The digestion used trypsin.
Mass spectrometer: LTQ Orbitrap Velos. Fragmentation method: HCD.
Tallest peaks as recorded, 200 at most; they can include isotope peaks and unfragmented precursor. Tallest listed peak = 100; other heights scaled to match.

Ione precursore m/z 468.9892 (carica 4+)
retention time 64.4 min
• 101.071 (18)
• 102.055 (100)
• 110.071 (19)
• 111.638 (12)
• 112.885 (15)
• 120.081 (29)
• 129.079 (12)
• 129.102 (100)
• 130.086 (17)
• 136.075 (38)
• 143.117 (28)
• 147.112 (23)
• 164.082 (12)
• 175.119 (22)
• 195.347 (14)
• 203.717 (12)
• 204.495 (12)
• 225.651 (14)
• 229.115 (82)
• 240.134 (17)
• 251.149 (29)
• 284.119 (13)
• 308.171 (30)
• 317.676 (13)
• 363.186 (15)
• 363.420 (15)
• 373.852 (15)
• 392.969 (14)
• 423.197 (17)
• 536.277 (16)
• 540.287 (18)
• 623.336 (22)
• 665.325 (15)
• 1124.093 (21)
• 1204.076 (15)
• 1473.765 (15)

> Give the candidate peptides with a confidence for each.
LHGLDEEAEQKLFSEK
Chance of being right: 99%
Next best: none close

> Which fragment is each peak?
101.071 imm Q; 102.055 imm E; 110.071 imm H; 120.081 imm F; 129.102 y1-H2O; 130.086 y1-NH3; 147.112 y1; 251.149 b2; 308.171 b3; 363.186 y3; 423.197 internal-HGLD; 536.277 b5; 540.287 y9++; 623.336 y5; 665.325 b6